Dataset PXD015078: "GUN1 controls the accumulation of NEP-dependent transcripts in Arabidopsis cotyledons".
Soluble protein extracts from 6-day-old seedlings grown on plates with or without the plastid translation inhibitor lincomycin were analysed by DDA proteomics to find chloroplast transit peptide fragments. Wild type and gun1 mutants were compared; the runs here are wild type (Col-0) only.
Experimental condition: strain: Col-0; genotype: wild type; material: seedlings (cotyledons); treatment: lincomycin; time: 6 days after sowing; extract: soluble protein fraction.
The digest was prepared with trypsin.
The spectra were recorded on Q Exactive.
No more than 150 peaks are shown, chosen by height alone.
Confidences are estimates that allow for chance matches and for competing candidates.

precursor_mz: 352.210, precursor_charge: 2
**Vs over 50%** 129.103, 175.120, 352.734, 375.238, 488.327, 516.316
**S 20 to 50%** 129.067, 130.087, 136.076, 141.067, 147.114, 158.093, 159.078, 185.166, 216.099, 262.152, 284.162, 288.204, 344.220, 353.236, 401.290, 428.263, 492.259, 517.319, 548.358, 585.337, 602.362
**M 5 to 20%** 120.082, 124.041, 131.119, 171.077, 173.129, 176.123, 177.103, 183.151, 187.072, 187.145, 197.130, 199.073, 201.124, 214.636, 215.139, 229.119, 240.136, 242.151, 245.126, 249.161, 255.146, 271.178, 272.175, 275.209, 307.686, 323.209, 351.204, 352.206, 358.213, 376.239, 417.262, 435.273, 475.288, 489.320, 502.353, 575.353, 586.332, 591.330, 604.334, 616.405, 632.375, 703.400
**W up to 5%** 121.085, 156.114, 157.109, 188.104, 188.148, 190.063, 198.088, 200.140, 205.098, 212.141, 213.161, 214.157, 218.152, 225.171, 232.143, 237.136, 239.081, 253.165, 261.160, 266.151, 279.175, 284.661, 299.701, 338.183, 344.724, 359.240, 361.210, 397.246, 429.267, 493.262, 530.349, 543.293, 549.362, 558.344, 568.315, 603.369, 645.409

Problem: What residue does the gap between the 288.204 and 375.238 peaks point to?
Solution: The peaks are 87.034 apart, matching serine (S) with residue mass 87.032.

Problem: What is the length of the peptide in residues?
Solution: Length: 7 residues.

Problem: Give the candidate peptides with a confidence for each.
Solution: AGSLSLR, 99%

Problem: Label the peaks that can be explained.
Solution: 129.07 (b2) | 157.11 (y1-H2O) | 158.09 (y1-NH3) | 175.12 (y1) | 176.12 (y1 13C) | 188.10 (a3) | 198.09 (b3-H2O) | 216.10 (b3) | 271.18 (y2-NH3) | 279.18 (y5-H2O²⁺) | 288.20 (y2) | 307.69 (y6-H2O²⁺) | 358.21 (y3-NH3) | 375.24 (y3) | 376.24 (y3 13C) | 488.33 (y4) | 575.35 (y5) | 632.38 (y6)

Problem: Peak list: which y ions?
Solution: y1, y2, y3, y4, y5 and y6.